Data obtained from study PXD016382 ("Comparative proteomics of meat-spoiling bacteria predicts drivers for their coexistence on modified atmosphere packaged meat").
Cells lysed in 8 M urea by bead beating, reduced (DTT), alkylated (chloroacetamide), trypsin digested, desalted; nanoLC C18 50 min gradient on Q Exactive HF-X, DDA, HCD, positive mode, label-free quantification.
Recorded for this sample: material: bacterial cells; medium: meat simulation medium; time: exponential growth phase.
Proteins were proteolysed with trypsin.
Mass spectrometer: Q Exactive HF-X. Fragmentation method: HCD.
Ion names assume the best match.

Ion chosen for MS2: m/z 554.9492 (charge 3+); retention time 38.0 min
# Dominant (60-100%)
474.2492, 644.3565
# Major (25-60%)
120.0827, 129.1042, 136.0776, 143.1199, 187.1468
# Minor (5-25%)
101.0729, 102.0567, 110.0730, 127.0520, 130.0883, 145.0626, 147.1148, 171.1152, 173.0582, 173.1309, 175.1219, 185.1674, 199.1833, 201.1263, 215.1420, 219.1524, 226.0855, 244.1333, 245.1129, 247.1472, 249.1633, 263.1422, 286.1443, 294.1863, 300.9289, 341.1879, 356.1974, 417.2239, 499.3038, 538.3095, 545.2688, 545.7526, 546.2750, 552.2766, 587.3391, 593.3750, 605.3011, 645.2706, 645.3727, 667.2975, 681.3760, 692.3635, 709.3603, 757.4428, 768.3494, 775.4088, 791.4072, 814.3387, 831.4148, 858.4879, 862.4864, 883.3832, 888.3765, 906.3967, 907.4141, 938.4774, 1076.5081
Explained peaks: 175.1219 -> y1 +R, 417.2239 -> y3 +QN, 474.2492 -> y4 +G, 587.3391 -> y5 +I, 644.3565 -> y6 +G, 757.4428 -> y7 +I, 858.4879 -> y8 +T, 681.3760 -> y12^2, 173.0582 -> b2 +GD, 906.3967 -> b8, 1076.5081 -> b10 +IG, 145.0626 -> a2, 341.1879 -> internal PDK, 356.1974 -> internal GIGQ, 605.3011 -> internal PDKYT, 101.0729 -> Imm-Q, 102.0567 -> Imm-E, 136.0776 -> Imm-Y
Best match: GDEPDKYTIGIGQNR [firm]
Modified residues: none
Molecular formula: C70H111N21O26
Calculated mass: 1661.8009 Da
Backbone bonds with an ion: 9 of 14
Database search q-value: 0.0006